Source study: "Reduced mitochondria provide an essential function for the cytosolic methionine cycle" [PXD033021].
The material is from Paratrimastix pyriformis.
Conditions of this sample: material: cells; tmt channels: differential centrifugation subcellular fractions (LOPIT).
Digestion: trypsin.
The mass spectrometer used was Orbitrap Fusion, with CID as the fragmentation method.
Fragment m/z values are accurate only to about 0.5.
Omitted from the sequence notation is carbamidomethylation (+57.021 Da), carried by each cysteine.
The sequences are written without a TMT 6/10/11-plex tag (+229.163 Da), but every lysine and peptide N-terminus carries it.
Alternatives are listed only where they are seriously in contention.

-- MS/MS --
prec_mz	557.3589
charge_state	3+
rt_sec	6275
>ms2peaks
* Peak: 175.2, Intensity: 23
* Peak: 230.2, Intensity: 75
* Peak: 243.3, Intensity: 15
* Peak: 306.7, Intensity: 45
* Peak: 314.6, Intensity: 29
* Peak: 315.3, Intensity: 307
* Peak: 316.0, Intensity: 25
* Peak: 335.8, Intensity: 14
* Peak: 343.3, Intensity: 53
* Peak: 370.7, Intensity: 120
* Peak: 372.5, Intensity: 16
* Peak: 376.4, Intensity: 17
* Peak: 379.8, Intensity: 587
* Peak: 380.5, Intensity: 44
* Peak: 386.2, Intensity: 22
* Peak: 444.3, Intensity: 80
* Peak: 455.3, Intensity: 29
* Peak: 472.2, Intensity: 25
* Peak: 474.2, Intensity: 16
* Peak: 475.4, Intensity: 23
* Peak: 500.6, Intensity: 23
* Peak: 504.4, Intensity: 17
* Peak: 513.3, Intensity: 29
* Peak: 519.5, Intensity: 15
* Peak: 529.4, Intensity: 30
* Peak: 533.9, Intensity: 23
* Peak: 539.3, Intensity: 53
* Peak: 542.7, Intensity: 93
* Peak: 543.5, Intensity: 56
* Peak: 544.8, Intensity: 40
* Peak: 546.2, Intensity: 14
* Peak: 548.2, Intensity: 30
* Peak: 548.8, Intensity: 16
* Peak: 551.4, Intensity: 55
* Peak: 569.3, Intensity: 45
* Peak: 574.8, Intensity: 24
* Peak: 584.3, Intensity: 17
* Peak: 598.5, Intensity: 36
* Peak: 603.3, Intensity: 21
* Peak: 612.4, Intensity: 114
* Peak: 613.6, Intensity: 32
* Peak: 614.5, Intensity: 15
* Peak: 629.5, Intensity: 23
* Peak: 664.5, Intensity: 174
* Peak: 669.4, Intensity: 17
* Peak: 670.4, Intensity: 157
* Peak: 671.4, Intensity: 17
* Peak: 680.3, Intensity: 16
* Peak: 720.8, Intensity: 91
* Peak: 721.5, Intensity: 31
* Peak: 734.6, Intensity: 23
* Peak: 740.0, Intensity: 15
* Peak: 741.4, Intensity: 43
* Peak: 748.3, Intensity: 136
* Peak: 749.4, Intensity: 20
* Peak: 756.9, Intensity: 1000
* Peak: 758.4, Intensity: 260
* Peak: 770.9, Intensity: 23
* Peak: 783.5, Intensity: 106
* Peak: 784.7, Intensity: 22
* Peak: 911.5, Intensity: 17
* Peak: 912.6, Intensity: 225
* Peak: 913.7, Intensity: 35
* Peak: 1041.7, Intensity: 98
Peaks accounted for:
y_1 +R: 175.2
y_3 +PK: 629.5
y_4 +E: 758.4
y_4 2+: 379.8
y_9 2+: 664.5
b_1 +L: 343.3
b_4 +TIL: 670.4
b_5 +L: 783.5
b_6 +E: 912.6
b_7 +E: 1041.7
b_9 2+ +PK: 748.3
y_3-NH3: 612.4
b_3-H2O: 539.3
a_1: 315.3
a_3: 529.4
y_3-NH3 13C: 613.6
b_4 13C: 671.4
b_5 13C: 784.7
b_6 13C: 913.7
Interpretation: LTILLEEPKR - 0.99
Explained intensity: 50%
Protein match: DUF4139 domain-containing protein (PAPYR_3063, A0ABQ8UQN0)
Protein positions: 86-95
Order taken from the database: T2-L4, P8-K9